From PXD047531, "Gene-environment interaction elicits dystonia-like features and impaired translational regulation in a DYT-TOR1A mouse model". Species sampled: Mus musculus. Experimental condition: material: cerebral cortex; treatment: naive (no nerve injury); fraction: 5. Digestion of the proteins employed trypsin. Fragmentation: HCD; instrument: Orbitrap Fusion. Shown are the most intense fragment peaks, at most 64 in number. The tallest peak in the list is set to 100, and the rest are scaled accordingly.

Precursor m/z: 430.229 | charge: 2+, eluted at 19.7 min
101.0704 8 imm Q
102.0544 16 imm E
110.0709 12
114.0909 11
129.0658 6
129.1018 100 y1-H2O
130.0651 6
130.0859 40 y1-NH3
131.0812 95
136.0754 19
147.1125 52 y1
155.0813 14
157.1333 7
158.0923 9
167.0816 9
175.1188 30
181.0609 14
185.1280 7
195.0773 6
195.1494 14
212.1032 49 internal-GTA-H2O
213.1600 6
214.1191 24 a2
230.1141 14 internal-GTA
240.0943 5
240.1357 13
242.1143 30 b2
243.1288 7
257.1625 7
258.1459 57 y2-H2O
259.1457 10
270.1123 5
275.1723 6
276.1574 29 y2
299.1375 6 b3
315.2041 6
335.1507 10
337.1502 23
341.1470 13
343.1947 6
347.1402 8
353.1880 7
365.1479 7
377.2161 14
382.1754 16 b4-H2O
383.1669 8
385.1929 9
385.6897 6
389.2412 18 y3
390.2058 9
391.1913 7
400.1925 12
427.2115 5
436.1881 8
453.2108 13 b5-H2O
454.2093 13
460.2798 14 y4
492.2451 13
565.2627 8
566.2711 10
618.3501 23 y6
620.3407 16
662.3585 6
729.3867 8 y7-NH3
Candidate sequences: {"[Delta:H(2)C(2)]-SQGTALEK": "highly likely, 90%"}
Intensity explained: 49%; Cleavages seen: 6 of 7; Protein's organism: Mus musculus; Measured neutral mass: 858.443 Da; Order not shown by the fragments: S1-Q2